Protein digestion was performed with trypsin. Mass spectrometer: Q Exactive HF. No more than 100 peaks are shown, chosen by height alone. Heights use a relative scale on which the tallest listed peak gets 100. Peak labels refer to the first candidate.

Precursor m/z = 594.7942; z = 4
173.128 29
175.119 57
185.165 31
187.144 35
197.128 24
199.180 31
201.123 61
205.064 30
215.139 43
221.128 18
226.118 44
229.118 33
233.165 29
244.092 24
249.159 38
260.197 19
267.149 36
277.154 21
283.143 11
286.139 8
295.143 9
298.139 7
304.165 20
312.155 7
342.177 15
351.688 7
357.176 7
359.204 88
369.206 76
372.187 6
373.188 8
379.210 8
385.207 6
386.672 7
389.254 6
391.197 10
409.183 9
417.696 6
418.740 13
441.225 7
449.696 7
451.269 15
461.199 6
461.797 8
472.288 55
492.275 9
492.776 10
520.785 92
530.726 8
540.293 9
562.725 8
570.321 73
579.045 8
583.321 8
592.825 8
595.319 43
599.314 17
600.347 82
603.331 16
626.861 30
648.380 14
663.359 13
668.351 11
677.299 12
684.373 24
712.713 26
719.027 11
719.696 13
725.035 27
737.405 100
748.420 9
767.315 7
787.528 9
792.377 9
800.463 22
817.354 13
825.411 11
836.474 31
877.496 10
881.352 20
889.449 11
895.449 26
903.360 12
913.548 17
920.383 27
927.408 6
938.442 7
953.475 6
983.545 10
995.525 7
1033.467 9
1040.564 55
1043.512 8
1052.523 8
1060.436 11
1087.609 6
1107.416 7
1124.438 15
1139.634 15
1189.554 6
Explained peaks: 175.119 = y1, 359.204 = y3, 472.288 = y4, 600.347 = y5, 737.405 = y6, 369.206 = y6(2+), 836.474 = y7, 418.740 = y7(2+), 983.545 = y8, 492.275 = y8(2+), 1040.564 = y9, 520.785 = y9(2+), 1139.634 = y10, 570.321 = y10(2+), 626.861 = y11(2+), 684.373 = y12(2+), 205.064 = b2, 767.315 = b7, 881.352 = b8, 1124.438 = b10, 562.725 = b10(2+), 342.177 = y3-NH3, 583.321 = y5-NH3, 817.354 = b8-CH4SO, 1107.416 = b10-NH3, 201.123 = internal DL-CO, 229.118 = internal DL, 244.092 = internal QD, 304.165 = internal VGF, 357.176 = internal QDL, 379.210 = internal HQI, 385.207 = internal DLVG, 441.225 = internal GFVH, 492.776 = y8(2+) 13C
Top candidate: GM(ox)GFRDSNQDLVGFVHQIPSR
Assignment confidence: almost certain, 99%
Modified residues: oxidation on M2
Molecular formula: C102H158N32O32S
Precursor mass error: +1.5 ppm
Intensity explained: 52%
Backbone bonds with an ion: 14 of 20
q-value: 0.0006